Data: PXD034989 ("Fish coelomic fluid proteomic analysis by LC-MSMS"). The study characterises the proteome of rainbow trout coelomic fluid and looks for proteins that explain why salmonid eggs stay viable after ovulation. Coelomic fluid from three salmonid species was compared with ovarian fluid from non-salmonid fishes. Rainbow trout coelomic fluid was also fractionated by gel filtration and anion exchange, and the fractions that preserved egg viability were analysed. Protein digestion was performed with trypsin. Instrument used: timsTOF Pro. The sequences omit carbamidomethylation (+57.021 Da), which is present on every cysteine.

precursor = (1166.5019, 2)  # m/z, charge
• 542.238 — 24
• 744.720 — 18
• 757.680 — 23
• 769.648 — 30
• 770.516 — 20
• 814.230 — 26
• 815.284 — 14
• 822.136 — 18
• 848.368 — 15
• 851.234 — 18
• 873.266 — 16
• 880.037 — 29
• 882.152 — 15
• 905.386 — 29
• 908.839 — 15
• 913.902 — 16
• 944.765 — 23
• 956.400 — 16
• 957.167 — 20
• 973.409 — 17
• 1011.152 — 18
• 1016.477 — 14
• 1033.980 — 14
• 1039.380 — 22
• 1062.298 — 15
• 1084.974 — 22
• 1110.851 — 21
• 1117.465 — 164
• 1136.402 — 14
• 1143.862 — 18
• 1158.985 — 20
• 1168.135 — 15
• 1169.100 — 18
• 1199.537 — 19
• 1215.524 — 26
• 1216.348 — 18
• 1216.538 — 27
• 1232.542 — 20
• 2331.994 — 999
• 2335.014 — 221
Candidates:
1. WSSQQGNNAELPDGDGNWSNR - tentative, 60%
Precursor neutral mass: 2330.989 Da
Fragment annotation:
* 848.37 = y7
* 905.39 = y8
* 1117.47 = y10
* 973.41 = b9
* 1215.52 = b11
* 2331.99 = precursor
* 1216.54 = b11 M+1